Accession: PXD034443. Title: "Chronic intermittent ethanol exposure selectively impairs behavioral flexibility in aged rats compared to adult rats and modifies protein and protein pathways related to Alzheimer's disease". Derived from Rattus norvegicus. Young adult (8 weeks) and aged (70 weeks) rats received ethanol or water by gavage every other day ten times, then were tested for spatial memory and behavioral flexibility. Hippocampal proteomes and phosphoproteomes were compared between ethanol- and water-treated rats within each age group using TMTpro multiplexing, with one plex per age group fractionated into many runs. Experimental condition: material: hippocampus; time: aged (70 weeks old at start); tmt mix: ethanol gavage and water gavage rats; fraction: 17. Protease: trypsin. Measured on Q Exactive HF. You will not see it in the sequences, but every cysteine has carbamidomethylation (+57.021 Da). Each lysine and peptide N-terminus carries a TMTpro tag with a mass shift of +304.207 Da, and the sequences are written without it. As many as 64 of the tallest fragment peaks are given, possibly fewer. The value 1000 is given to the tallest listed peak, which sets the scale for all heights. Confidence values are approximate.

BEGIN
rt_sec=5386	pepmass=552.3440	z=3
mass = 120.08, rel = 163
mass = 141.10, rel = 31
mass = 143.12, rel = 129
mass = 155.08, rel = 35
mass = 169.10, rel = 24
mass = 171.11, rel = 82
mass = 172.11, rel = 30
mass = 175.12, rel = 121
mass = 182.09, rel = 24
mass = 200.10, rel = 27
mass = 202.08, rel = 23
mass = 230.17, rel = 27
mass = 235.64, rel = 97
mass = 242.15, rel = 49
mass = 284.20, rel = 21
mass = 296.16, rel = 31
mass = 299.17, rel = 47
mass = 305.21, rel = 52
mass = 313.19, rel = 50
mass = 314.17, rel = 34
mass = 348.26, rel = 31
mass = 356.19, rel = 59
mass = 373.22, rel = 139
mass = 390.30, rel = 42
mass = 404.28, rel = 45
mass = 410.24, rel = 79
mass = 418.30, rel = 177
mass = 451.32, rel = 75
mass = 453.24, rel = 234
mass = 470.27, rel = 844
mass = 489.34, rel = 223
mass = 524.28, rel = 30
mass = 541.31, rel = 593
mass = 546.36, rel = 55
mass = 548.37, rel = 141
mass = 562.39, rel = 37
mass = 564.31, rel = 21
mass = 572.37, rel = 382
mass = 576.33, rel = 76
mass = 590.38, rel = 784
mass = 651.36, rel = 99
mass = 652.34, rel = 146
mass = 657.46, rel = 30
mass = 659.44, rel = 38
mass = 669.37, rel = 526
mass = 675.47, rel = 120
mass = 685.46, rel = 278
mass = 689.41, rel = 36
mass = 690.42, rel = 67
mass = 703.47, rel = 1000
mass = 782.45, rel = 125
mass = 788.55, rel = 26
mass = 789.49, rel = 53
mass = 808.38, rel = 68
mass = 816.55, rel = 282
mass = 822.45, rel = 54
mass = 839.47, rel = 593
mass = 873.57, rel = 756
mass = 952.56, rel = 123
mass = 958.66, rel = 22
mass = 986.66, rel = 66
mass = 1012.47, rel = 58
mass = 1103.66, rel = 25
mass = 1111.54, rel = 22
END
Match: LATLLGLQAPPTR, 0.99
Mods: only the fixed ones | Chemical formula: C69[13C]7H132N18[15N]2O20 | Calculated mass: 1654.0102 Da | Mass error: -0.0 ppm | Bond coverage: 11 of 12 | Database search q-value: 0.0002 | Protein match: Eukaryotic translation initiation factor 3 subunit A (Eif3a, Q1JU68) | Location: 355-367 | Neutral mass: 1654.010 Da
What each peak is:
- AP-CO internal, 141.10
- LG-CO internal, 143.12
- AP internal, 169.10
- LG internal, 171.11
- QA-CO internal, 172.11
- y_1+, 175.12
- QA internal, 200.10
- y_4++, 235.64
- LQ internal, 242.15
- LLG internal, 284.20
- PPT internal, 296.16
- GLQ internal, 299.17
- cleaved tag, 305.21
- LQA internal, 313.19
- y_3-NH3+, 356.19
- y_3+, 373.22
- a_1+, 390.30
- LQAP internal, 410.24
- b_1+, 418.30
- y_4-NH3+, 453.24
- y_4+, 470.27
- b_2+, 489.34
- y_5-NH3+, 524.28
- y_5+, 541.31
- a_3+, 562.39
- b_3-H2O+, 572.37
- b_3+, 590.38
- y_6-H2O+, 651.36
- y_6-NH3+, 652.34
- y_6+, 669.37
- a_4+, 675.47
- b_4-H2O+, 685.46
- b_4+, 703.47
- y_7+, 782.45
- a_5+, 788.55
- b_5+, 816.55
- y_8-NH3+, 822.45
- y_8+, 839.47
- b_6+, 873.57
- y_9+, 952.56
- a_7+, 958.66
- b_7+, 986.66